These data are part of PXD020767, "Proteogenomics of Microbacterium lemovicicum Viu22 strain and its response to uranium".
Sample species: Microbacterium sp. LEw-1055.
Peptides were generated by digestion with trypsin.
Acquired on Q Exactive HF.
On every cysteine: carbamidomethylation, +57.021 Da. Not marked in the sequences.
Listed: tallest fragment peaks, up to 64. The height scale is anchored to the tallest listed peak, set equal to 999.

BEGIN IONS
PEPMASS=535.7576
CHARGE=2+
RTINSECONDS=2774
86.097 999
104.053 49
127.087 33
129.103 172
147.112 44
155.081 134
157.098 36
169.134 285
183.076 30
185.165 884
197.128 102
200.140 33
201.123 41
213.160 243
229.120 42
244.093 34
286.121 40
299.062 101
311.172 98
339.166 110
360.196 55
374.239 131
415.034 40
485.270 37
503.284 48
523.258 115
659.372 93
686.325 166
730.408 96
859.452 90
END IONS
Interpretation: MGPVYYGGAR (high, 90%)
Modified residues: none; Formula: C48H71N13O13S; Mass error: -0.8 ppm; Intensity explained: 10%; Bond coverage: 4 of 9; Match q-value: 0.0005; Measured neutral mass: 1069.501 Da; Order not shown by the fragments: M1-P3, G7-R10
Peak labels:
y6 686.325
y5 523.258
y4 360.196
immonium M 104.053
b3 286.121
Probable second peptide in the scan: LVEAGVENIK, charge 2, m/z 536.31; its peaks: y1 147.112, b2 213.160, y3 374.239, y4 503.284, y6 659.372, y7 730.408, y8 859.452